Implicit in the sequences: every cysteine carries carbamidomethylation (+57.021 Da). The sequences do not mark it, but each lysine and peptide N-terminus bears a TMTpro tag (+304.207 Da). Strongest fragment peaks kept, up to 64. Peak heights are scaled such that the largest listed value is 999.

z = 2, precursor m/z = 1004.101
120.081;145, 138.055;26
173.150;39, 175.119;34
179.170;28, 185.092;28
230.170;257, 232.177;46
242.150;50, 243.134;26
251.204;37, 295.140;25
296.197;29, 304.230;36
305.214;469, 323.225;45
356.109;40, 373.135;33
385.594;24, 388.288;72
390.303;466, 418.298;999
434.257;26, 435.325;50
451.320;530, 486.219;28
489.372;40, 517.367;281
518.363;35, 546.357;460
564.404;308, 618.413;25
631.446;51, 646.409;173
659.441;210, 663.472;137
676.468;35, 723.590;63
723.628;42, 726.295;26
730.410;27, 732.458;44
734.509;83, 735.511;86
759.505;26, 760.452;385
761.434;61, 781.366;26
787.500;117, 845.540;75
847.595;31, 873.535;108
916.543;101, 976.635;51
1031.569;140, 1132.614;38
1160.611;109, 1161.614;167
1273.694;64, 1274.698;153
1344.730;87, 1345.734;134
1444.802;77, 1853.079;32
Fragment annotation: 451.32 -> y1 +K, 564.40 -> y2 +L, 663.47 -> y3 +V, 734.51 -> y4 +A, 847.60 -> y5 +L, 976.64 -> y6 +E, 418.30 -> b1 +L, 546.36 -> b2 +Q, 659.44 -> b3 +L, 787.50 -> b4 +Q, 916.54 -> b5 +E, 1031.57 -> b6 +D, 1160.61 -> b7 +E, 1273.69 -> b8 +L, 1344.73 -> b9 +A, 390.30 -> a1, 518.36 -> a2, 631.45 -> a3, 759.51 -> a4, 1132.61 -> a7, 242.15 -> internal QL, 243.13 -> internal EL, 373.14 -> internal QED, 486.22 -> internal LQED, 305.21 -> intact tag, 1345.73 -> b9 isotope
Sequence: LQLQEDELAVLK
How sure: 99%
Not ruled out: none in contention
Mods: only the fixed ones | Formula: C78[13C]14H157N17[15N]4O27 | Share of listed intensity explained: 62% | Bond coverage: 11 of 11 | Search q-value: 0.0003 | Taxon: Rattus norvegicus | Measured neutral mass: 2006.187 Da | Order not fixed by the main ion series: none

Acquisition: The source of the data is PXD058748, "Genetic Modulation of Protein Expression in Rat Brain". The sample is from Rattus norvegicus. Recorded for this sample: material: whole brain. Proteins were digested with trypsin. Spectra were acquired by HCD fragmentation; the instrument was Orbitrap Fusion.